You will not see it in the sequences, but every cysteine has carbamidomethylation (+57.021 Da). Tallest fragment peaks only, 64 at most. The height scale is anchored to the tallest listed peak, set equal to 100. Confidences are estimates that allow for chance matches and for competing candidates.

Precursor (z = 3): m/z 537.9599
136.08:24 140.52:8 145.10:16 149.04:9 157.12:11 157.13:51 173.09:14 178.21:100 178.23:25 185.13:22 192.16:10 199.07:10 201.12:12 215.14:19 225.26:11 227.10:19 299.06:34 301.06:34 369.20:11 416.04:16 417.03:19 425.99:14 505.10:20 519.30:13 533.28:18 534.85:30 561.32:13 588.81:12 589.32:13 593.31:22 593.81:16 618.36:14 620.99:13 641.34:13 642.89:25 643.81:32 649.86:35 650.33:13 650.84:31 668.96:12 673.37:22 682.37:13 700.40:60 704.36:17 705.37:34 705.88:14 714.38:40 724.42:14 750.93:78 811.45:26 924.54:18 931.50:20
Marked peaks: {"y3": 369.20, "y5": 724.42, "y6": 811.45, "y7": 924.54, "y9++": 593.31, "y10++": 649.86, "y11++": 714.38, "b2": 185.13, "b11++": 650.84, "y10-NH3++": 641.34, "y11-CH4SO++": 682.37, "y11-H2O++": 705.37, "a2": 157.13}
Likeliest peptide: ALELNM(+15.99)LSLK(+114.04)GHR
Match confidence: 99%
Modifications: oxidation on M6 and a diglycine remnant of ubiquitin on K10 | Molecular formula: C68H118N22O21S | Monoisotopic mass: 1610.8563 Da | Share of listed intensity explained: 28% | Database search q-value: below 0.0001 | Source protein: Phosphoserine aminotransferase (PSAT1, Q9Y617) | Residues: 324-336 | Taxon: Homo sapiens

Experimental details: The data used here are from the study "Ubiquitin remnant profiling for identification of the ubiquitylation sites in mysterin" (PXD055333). The origin of the sample is Homo sapiens. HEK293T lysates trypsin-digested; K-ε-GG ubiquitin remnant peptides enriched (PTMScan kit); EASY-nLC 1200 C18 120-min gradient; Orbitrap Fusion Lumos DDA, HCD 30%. The sample was digested using trypsin. Instrument and fragmentation method: Orbitrap Fusion Lumos, HCD.